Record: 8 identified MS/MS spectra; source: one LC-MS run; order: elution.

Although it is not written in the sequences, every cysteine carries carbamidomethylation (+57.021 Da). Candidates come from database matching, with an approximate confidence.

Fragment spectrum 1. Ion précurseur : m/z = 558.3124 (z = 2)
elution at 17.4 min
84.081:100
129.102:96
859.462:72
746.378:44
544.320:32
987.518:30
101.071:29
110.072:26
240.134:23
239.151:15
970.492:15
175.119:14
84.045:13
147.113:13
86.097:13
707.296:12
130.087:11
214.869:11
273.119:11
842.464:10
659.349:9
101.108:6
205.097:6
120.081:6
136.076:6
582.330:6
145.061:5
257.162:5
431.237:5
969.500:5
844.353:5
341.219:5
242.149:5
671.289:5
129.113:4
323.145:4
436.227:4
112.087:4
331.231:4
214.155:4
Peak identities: [(175.12, "y1"), (431.24, "y3"), (544.32, "y4"), (659.35, "y5"), (746.38, "y6"), (859.46, "y7"), (987.52, "y8"), (257.16, "b2"), (969.50, "y8-H2O"), (970.49, "y8-NH3"), (239.15, "b2-H2O"), (240.13, "b2-NH3"), (101.11, "a1"), (214.16, "int(QI-CO)"), (242.15, "int(QI)"), (84.05, "imm Q-NH3"), (84.08, "imm K-NH3"), (86.10, "imm L/I"), (101.07, "imm Q"), (112.09, "imm R-NH3"), (129.11, "imm R")]
Interpretation: KQISDLQQR (prob. 0.99)
Modifications: none; Bond coverage: 7 of 8

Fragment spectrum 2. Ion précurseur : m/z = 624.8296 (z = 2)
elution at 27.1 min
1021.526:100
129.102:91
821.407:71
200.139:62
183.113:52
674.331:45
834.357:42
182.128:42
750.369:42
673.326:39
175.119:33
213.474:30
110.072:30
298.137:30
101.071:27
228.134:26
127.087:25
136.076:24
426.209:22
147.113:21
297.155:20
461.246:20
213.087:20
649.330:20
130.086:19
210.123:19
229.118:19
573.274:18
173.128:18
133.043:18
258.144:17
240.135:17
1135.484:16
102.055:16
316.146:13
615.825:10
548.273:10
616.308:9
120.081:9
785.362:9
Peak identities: [(175.12, "y1"), (548.27, "y5"), (649.33, "y6"), (750.37, "y7"), (821.41, "y8"), (1021.53, "y10"), (228.13, "b2"), (210.12, "b2-H2O"), (297.16, "b3-H2O"), (298.14, "b3-NH3"), (101.07, "a1"), (200.14, "a2"), (615.83, "prec-H2O^2+"), (616.31, "prec-NH3^2+")]
Interpretation: QVSIATTQSASR (prob. 0.99)
Modifications: none; Bond coverage: 6 of 11; From protein: SAM domain-containing protein (DPMN_124949, A0A9D4GU79)

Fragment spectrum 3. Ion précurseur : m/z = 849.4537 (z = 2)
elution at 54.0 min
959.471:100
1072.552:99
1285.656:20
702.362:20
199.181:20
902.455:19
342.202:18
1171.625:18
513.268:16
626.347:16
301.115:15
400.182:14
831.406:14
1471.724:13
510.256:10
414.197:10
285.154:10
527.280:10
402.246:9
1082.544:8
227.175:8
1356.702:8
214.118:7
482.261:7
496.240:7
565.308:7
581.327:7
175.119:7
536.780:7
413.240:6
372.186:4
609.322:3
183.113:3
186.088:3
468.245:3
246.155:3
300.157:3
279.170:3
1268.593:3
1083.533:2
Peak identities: [(175.12, "y1"), (246.16, "y2"), (402.25, "y4"), (565.31, "y5"), (702.36, "y6"), (831.41, "y7"), (902.46, "y8"), (959.47, "y9"), (1072.55, "y10"), (536.78, "y10^2+"), (1171.63, "y11"), (1285.66, "y12"), (1356.70, "y13"), (1471.72, "y14"), (227.18, "b2"), (342.20, "b3"), (413.24, "b4"), (527.28, "b5"), (626.35, "b6"), (510.26, "b5-NH3"), (609.32, "b6-NH3"), (199.18, "a2"), (186.09, "int(AN)"), (214.12, "int(NV)"), (285.15, "int(ANV)"), (300.16, "int(LDA)"), (301.12, "int(DAN)"), (400.18, "int(DANV)"), (414.20, "int(LDAN)")]
Interpretation: ILDANVIGAEHYGVAR (prob. 0.99)
Modifications: none; Bond coverage: 13 of 15

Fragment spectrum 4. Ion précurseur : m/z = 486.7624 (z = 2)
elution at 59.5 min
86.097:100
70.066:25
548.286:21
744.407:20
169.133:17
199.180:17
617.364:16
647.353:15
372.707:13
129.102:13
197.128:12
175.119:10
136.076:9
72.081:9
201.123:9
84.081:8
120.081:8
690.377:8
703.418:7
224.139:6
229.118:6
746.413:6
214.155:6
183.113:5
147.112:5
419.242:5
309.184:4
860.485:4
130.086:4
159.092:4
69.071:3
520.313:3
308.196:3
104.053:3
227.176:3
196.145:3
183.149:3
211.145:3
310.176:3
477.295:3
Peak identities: [(175.12, "y1"), (419.24, "y3"), (548.29, "y4"), (647.35, "y5"), (744.41, "y6"), (372.71, "y6^2+"), (229.12, "b2"), (201.12, "a2"), (169.13, "int(PV-CO)"), (197.13, "int(PV)"), (70.07, "imm P"), (72.08, "imm V"), (86.10, "imm L/I"), (104.05, "imm M")]
Interpretation: IDPVEMIR (prob. 0.99)
Modifications: none; Bond coverage: 5 of 7

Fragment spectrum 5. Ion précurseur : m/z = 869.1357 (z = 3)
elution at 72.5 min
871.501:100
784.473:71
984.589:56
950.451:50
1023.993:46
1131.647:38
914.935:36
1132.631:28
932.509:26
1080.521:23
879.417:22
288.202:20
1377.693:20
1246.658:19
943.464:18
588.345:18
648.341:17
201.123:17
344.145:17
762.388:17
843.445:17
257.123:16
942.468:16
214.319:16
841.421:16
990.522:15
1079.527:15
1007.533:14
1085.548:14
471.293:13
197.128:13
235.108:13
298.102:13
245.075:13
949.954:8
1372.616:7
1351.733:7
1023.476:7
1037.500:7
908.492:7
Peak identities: [(288.20, "y2"), (588.35, "y6"), (784.47, "y8"), (871.50, "y9"), (984.59, "y10"), (1131.65, "y11"), (1351.73, "y13"), (471.29, "b5")]
Interpretation: KTAVAPTIQNETGYFISPVSAAALR (prob. 0.90)
Modifications: none; Bond coverage: 8 of 24; From protein: RRM domain-containing protein (DPMN_181883, A0A9D4DEH4)

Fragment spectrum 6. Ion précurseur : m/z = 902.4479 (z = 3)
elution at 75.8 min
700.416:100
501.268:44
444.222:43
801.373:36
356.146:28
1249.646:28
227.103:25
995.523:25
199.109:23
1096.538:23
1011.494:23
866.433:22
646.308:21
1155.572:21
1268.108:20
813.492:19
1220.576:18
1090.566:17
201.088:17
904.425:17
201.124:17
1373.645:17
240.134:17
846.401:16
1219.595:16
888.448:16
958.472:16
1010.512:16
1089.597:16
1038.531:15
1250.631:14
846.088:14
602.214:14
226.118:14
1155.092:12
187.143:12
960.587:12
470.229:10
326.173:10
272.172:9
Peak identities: [(272.17, "y2"), (700.42, "y6"), (813.49, "y7"), (1089.60, "y9"), (1249.65, "y10"), (1090.57, "y18^2+"), (1155.09, "y19^2+"), (1219.60, "y20^2+"), (1268.11, "y21^2+"), (866.43, "y14-H2O^2+"), (326.17, "int(VPE)"), (356.15, "int(PEE)"), (501.27, "int(KDEK)"), (602.21, "int(PEEMD)")]
Interpretation: AVPEEMDLAKDEKCEFLPFLAPR (prob. 0.90)
Modifications: only the fixed ones; Bond coverage: 9 of 22; From protein: Dihydropyrimidine dehydrogenase [NADP(+)] (DPMN_064055, A0A9D4CCY5)

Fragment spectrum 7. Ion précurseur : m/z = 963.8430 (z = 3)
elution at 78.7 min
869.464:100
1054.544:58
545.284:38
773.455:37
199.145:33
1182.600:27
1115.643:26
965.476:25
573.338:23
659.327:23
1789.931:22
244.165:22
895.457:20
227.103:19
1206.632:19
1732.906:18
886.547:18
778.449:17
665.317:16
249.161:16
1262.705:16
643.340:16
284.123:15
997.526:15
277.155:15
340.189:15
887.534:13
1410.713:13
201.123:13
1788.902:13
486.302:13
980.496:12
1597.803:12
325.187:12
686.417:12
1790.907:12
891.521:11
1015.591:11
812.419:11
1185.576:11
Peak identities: [(244.17, "y2"), (486.30, "y5"), (573.34, "y6"), (686.42, "y7"), (773.46, "y8"), (886.55, "y9"), (1115.64, "y11"), (1262.71, "y12"), (1788.90, "y17"), (199.15, "b2"), (284.12, "int(GPE)"), (340.19, "int(PEL)")]
Interpretation: VVFGPELVM(+15.99)LGPDEQFTQLSISGGKPK (prob. 0.90)
Modifications: oxidation on M9; Bond coverage: 10 of 26

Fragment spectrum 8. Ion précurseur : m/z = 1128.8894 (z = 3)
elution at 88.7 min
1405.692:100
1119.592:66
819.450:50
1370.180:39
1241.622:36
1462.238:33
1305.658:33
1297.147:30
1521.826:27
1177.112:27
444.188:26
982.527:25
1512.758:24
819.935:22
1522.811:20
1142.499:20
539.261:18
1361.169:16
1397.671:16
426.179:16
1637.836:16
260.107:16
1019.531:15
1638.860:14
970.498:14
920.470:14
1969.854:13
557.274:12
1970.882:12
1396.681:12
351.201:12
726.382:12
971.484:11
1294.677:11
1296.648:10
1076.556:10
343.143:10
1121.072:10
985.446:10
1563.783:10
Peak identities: [(1294.68, "y11"), (1637.84, "y14"), (819.45, "y14^2+"), (920.47, "y16^2+"), (1019.53, "y18^2+"), (1119.59, "y20^2+"), (1177.11, "y21^2+"), (1241.62, "y22^2+"), (1305.66, "y23^2+"), (1370.18, "y24^2+"), (1405.69, "y25^2+"), (1462.24, "y26^2+"), (1512.76, "y27^2+"), (260.11, "b3"), (1296.65, "y23-H2O^2+"), (1297.15, "y23-NH3^2+"), (1361.17, "y24-H2O^2+"), (1396.68, "y25-H2O^2+"), (343.14, "b4-H2O"), (444.19, "b5-H2O"), (557.27, "b6-H2O")]
Interpretation: GMATTIAEQEDSIVVSDLTESVFGPLEFSRR (prob. 0.90)
Modifications: none; Bond coverage: 13 of 30; From protein: NAD(P)H oxidase (H2O2-forming) (DPMN_117365, A0A9D4KQH8)

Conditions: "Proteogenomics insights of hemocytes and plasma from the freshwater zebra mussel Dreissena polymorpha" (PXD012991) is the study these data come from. Material from Dreissena polymorpha was analysed. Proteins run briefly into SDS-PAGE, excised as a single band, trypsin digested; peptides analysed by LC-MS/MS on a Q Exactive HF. Digestion of the proteins employed trypsin.